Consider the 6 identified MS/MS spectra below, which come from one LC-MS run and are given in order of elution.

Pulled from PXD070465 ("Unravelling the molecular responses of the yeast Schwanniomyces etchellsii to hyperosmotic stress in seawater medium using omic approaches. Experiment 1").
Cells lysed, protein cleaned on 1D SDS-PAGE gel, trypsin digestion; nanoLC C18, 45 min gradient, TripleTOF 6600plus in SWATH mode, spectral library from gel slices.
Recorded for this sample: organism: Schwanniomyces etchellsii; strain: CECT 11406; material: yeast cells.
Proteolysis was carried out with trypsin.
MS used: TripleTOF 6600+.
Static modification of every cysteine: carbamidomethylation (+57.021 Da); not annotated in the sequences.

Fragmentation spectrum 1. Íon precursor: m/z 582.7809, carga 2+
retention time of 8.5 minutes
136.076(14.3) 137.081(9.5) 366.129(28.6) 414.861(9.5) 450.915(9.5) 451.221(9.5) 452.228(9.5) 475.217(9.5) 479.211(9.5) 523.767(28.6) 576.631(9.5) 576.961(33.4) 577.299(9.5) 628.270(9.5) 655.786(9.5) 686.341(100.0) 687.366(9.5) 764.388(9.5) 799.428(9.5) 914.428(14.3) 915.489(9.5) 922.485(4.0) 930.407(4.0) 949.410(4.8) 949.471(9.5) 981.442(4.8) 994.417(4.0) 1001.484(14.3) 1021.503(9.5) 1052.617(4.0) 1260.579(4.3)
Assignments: 686.341 (y6) | 799.428 (y7 +L) | 1001.484 (y9 +SD) | 366.129 (b3 +YSD) | 479.211 (b4 +L) | 136.076 (imm. Y)
Putative IDs:
- YSDLPENAQK (0.90)
Theoretical neutral mass: 1163.5459 Da | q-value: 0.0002

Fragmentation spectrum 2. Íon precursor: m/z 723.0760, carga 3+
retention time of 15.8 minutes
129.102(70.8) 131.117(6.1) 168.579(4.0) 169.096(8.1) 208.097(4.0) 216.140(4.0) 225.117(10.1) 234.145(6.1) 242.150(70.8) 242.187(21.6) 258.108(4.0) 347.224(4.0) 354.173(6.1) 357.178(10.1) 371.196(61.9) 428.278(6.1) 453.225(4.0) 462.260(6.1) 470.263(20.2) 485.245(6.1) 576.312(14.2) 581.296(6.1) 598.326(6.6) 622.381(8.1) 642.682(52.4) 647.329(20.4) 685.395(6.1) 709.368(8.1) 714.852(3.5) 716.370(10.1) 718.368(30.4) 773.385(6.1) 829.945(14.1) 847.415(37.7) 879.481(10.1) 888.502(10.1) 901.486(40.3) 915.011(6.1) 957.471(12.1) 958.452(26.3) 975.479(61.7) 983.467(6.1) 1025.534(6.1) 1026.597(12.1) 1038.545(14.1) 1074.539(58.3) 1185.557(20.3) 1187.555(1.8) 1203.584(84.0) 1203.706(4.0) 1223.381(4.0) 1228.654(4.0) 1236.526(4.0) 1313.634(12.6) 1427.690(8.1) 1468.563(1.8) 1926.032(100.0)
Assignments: 901.486 (y7) | 1038.545 (y8 +H) | 709.368 (y11++ +IEH) | 773.385 (y12++ +Q) | 829.945 (y13++ +L) | 879.481 (y14++ +V) | 915.011 (y15++ +A) | 1926.032 (y16 +P) | 642.682 (y16+++) | 242.187 (b2 +IK)
Putative IDs:
- IKPAVLQIEHHPYLQQPR (0.90)
Theoretical neutral mass: 2166.2062 Da | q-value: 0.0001

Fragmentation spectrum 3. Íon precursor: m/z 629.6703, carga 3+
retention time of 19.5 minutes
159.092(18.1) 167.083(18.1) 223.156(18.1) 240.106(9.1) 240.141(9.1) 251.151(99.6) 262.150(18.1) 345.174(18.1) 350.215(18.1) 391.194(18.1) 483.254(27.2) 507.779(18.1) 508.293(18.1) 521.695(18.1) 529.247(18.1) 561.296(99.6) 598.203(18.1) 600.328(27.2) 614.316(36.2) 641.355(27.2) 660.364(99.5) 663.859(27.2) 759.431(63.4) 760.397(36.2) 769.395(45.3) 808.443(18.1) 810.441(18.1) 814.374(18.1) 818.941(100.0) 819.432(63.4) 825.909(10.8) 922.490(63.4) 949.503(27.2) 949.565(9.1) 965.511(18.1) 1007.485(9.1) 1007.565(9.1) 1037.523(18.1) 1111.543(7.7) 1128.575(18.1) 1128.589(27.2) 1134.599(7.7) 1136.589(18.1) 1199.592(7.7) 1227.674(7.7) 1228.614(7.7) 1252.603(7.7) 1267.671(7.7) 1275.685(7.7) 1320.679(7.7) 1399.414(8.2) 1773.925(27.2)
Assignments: 262.150 (y2 +SR) | 391.194 (y3 +E) | 561.296 (y5 +GL) | 660.364 (y6 +V) | 759.431 (y7 +V) | 922.490 (y8 +Y) | 1037.523 (y9 +D) | 1136.589 (y10 +V) | 769.395 (y14++) | 818.941 (y15++ +V) | 1773.925 (y16 +H) | 251.151 (b2 +LH) | 350.215 (b3 +V) | 965.511 (b9) | 483.254 (b9++) | 1128.575 (b10 +Y) | 614.316 (b11++ +V) | 663.859 (b12++ +V) | 760.397 (y14-H2O++) | 1111.543 (b10-NH3) | 223.156 (a2) | 345.174 (internal-DTK)
Putative IDs:
- LHVGDTKVDYVVGLESR (0.99)
Theoretical neutral mass: 1885.9898 Da | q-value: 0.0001

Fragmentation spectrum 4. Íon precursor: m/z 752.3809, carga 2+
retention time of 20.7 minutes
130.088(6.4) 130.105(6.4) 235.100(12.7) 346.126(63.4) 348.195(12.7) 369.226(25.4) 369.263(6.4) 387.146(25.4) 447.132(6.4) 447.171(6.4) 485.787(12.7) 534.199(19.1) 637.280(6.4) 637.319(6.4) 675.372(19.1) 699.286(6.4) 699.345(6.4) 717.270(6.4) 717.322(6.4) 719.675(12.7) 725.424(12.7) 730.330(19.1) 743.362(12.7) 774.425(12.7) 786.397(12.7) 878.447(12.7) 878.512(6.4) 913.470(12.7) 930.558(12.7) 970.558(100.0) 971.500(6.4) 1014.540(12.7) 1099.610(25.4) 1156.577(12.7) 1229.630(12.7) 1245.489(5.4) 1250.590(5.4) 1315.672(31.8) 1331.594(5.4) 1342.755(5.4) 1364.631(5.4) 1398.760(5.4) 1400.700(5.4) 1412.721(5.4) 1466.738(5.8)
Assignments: 675.372 (y6) | 774.425 (y7 +V) | 970.558 (y9 +PV) | 485.787 (y9++) | 1099.610 (y10 +E) | 1315.672 (y12 +SE) | 534.199 (b5) | 730.330 (b7 +PV) | 1156.577 (b11) | 130.088 (y1-NH3) | 387.146 (b4-H2O) | 743.362 (precursor-H2O++) | 346.126 (internal-SEE) | 447.171 (internal-TSEE)
Putative IDs:
- STSEEPVVDVLSNK (0.90)
Theoretical neutral mass: 1502.7464 Da | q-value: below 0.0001

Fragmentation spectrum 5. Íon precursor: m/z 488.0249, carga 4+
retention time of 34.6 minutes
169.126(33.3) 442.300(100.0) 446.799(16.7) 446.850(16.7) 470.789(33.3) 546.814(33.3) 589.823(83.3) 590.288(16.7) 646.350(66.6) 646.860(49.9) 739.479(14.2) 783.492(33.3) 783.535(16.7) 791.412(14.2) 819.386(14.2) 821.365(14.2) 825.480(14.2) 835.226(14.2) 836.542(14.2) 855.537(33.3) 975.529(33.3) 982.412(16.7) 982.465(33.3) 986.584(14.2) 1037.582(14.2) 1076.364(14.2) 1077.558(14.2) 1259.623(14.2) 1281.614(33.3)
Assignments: 442.300 (y4) | 783.492 (y7 +DLL) | 819.386 (b7) | 982.465 (b8 +Y) | 1281.614 (b11 +LAD) | 1077.558 (b9-H2O)
Putative IDs:
- LHNIPDEYLADLLPVVK (0.90)
Theoretical neutral mass: 1948.0670 Da | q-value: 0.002

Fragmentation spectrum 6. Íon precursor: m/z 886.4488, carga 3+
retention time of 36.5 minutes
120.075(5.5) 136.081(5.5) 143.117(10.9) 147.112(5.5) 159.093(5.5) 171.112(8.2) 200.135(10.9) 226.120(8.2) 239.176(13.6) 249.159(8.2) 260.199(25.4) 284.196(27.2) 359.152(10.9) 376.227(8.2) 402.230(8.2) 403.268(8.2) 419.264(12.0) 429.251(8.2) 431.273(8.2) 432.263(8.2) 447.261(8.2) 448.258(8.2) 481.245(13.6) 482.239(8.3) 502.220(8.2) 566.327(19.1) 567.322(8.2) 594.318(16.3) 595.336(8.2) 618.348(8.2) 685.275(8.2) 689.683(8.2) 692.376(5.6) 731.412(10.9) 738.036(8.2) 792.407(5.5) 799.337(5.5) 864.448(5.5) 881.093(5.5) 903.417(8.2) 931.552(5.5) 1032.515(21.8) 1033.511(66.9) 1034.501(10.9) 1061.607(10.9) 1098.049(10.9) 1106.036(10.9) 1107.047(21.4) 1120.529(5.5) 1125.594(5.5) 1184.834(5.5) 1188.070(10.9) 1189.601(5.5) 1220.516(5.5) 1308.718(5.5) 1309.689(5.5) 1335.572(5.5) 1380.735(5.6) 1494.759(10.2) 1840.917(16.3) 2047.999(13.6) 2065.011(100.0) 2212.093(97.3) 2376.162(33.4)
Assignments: 147.112 (y1 +K) | 260.199 (y2 +L) | 618.348 (y5 +KDD) | 931.552 (y8 +SII) | 1308.718 (y11 +TFE) | 1494.759 (y13 +DA) | 1032.515 (y18++) | 1106.036 (y19++ +F) | 171.112 (b2 +GL) | 284.196 (b3 +L) | 447.261 (b4 +Y) | 594.318 (b5 +F) | 595.336 (y10-H2O++) | 429.251 (b4-H2O) | 143.117 (a2) | 419.264 (a4) | 685.275 (internal-PQEQSD)
Putative IDs:
- GLLYFPQEQSDATFESIIKDDLK (0.90)
Theoretical neutral mass: 2656.3272 Da | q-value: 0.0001